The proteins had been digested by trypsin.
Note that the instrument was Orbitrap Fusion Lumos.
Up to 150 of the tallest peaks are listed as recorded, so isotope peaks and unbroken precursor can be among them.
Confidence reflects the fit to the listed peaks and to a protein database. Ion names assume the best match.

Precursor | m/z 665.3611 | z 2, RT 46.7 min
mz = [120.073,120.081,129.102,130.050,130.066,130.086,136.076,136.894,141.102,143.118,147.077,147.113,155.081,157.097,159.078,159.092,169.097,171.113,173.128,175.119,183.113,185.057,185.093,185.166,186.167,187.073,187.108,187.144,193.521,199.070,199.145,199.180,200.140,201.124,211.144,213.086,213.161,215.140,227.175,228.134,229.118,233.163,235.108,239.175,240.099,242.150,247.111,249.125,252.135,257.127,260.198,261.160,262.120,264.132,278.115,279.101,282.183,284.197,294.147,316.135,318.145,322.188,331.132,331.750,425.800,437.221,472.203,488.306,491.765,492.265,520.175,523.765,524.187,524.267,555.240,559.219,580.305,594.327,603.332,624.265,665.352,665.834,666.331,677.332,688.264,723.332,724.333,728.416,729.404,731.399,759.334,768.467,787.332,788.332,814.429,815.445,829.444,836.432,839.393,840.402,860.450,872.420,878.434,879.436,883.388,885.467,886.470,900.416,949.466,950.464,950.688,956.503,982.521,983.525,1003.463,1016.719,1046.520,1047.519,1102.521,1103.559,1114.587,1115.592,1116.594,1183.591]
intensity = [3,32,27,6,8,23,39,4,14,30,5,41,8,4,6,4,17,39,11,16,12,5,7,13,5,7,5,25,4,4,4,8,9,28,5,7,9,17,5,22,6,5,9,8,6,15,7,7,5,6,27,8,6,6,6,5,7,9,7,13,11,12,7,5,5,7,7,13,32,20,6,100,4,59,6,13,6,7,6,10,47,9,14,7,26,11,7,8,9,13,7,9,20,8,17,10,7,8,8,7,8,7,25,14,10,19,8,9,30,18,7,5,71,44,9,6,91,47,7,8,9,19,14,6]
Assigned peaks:
- y1 +K, 147.113
- y2 +L, 260.198
- y4 +EV, 488.306
- y5 +D, 603.332
- y6 +Q, 731.399
- y8 +SM, 949.466
- y9 +P, 1046.520
- y9(2+), 523.765
- y10(2+) +I, 580.305
- b2 +GL, 171.113
- b3 +I, 284.197
- y1-18, 129.102
- y1-17, 130.086
- a2, 143.118
- int(PSM), 316.135
- int(QDEV), 472.203
- int(PSMQD), 559.219
- int(PSMQDE), 688.264
- y9(2+) iso1, 524.267
- y8 iso1, 950.464
- y9 iso1, 1047.519
Best match: GLIPSMQDEVLK
Certainty: tentative, 50%
Could also be: GLIPAM(ox)QDEVLK, tentative, 40%
More than one peptide fits the precursor and some of the fragments.
Precursor neutral mass: 1328.708 Da